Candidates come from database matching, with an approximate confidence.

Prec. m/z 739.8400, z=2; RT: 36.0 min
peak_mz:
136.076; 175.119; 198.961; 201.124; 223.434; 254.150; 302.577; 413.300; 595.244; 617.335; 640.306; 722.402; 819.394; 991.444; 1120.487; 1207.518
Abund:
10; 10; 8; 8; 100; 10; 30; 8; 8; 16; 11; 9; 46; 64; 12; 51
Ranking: {"ASLSEGDSDNNLTR": "probable, 90%"}
Elemental formula: C57H95N19O27 | Calculated mass: 1477.6645 Da | Precursor error: +0.7 ppm | Explained intensity: 54% | Bond coverage: 6 of 13 | From protein: Uncharacterized protein (KK1_031261, A0A151RX75) | Location: 344-357 | Protein's organism: Cajanus cajan | Observed mass: 1477.665 Da | Residues whose order the peaks leave open: A1-L3, G6-D7, S8-D9, N10-T13
Ions assigned:
* 175.12 = y1
* 617.34 = y5
* 819.39 = y7
* 991.44 = y9
* 1120.49 = y10
* 1207.52 = y11
* 254.15 = b3-H2O
* 201.12 = int SL

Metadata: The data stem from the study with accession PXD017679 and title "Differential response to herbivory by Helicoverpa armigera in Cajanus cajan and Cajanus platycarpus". Material from Cajanus cajan was analysed. Sample details: material: leaf. The protease here was trypsin. The experiment used Q Exactive HF as its mass spectrometer.